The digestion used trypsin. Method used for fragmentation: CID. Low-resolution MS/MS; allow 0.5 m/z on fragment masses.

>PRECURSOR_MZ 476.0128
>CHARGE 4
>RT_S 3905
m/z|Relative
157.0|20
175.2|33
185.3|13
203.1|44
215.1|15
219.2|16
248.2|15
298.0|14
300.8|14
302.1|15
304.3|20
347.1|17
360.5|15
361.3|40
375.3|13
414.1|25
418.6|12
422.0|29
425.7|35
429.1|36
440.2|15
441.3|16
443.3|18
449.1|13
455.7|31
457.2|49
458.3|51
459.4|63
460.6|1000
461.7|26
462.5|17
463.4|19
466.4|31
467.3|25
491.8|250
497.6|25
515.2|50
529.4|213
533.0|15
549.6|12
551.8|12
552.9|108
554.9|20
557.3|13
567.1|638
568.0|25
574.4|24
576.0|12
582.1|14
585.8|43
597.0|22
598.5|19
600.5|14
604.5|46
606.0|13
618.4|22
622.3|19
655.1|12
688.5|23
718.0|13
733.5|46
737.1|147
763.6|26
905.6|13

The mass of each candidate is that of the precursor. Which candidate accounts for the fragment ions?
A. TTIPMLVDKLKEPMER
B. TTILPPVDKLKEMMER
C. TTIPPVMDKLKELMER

It is B, TTILPPVDKLKEMMER. Ion matches (b and y): 12 for A, 14 for B and 11 for C.

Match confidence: 0.95
Labelled peaks:
304.3: y2
688.5: y11²⁺
737.1: y12²⁺
491.8: y12³⁺
529.4: y13³⁺
567.1: y14³⁺
203.1: b2
429.1: b4
157.0: y1-H2O